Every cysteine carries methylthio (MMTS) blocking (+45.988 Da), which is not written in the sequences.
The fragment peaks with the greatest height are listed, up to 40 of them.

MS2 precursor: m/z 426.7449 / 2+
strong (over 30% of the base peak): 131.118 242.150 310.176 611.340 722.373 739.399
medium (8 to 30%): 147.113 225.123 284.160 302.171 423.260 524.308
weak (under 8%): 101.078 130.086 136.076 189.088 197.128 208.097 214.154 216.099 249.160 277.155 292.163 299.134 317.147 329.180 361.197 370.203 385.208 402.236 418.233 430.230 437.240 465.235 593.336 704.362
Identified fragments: 147.113 (y1), 310.176 (y2), 423.260 (y3), 524.308 (y4), 611.340 (y5), 739.399 (y6), 370.203 (y6++), 242.150 (b2), 329.180 (b3), 430.230 (b4), 130.086 (y1-NH3), 292.163 (y2-H2O), 722.373 (y6-NH3), 361.197 (y6-H2O++), 225.123 (b2-NH3), 214.154 (a2), 402.236 (a4), 418.233 (precursor-NH3++), 189.088 (ST internal), 216.099 (QS internal), 249.160 (IY-CO internal), 277.155 (IY internal), 284.160 (STI-H2O internal), 299.134 (QST-H2O internal), 302.171 (STI internal), 317.147 (QST internal), 465.235 (STIY internal), 136.076 (imm Y)
Match: LQSTIYK 85%; alternatively LQSTLYK 15%
The I/L forms fit the peaks equally well.
Mods: none | Elemental formula: C39H65N9O12 | Intensity explained: 85% | Backbone bonds with an ion: 6 of 6 | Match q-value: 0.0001

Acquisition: The peptides come from proteins digested with trypsin. Acquisition was done on LTQ Orbitrap Elite.